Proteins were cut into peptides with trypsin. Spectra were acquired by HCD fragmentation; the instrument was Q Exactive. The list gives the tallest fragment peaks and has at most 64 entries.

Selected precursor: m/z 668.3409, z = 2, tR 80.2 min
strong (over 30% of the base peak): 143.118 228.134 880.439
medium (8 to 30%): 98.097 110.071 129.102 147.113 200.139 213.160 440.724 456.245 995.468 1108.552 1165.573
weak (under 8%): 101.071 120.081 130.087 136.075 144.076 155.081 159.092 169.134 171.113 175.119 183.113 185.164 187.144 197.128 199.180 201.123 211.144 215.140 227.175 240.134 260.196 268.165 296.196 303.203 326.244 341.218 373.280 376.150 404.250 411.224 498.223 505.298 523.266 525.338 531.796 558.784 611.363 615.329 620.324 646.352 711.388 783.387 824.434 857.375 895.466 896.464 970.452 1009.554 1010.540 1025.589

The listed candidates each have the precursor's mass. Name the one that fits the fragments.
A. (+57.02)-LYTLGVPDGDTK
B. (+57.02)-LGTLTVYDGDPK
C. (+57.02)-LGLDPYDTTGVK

Answer: C ((+57.02)-LGLDPYDTTGVK). For the b and y ions, the match counts are 3 for A, 5 for B and 15 for C.

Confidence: 0.85
Ions assigned: a1 143.118, b2 228.134, y8 880.439, y9 995.468, y1 147.113, y11 1165.573, b4 456.245, y1-H2O 129.102, a2 200.139, y8^2+ 440.724, y10 1108.552, y1-NH3 130.087, immonium Y 136.075, y5 505.298, b3 341.218, DPY internal 376.150, y6 620.324, y4 404.250, y7 783.387, b1 171.113, y3 303.203